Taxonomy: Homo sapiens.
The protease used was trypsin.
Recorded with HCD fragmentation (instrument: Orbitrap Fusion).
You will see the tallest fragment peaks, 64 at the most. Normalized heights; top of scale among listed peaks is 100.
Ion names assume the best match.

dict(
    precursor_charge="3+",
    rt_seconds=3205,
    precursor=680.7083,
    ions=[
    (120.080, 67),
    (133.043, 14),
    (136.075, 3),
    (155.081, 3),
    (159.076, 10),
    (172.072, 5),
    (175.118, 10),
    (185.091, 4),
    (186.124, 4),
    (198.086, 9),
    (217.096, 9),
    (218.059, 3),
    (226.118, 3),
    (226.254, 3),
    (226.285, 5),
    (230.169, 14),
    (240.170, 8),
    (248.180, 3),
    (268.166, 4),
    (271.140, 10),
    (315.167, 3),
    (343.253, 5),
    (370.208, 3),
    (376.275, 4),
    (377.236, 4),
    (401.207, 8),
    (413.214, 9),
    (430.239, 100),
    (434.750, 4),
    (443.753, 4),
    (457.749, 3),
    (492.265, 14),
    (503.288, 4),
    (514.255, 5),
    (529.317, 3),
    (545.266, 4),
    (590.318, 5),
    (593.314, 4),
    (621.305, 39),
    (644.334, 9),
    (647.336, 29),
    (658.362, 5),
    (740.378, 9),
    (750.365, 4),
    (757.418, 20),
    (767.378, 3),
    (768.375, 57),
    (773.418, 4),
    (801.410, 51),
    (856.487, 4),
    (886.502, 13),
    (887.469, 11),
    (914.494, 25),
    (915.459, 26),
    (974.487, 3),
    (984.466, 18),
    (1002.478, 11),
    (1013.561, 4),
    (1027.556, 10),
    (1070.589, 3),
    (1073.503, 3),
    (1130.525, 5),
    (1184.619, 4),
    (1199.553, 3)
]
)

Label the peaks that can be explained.
175.118 y1, 430.239 y4, 545.266 y5, 644.334 y6, 757.418 y7, 856.487 y8, 1027.556 y10, 343.253 b1, 503.288 b2, 590.318 b3, 647.336 b4, 801.410 b6, 914.494 b7, 1013.561 b8, 1070.589 b9, 1184.619 b10, 413.214 y4-NH3, 370.208 y7-H2O^2, 773.418 a6, 886.502 a7, 155.081 GP internal, 159.076 SA internal, 172.072 GN internal, 185.091 PS internal, 268.166 PGI internal, 271.140 VGN internal, 133.043 immonium C(cam), 230.169 tag ion

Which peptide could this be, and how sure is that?
[TMT6plex]-LC[Carbamidomethyl]SGPGIVGNVLVDPSAR
Certainty: secure, 99%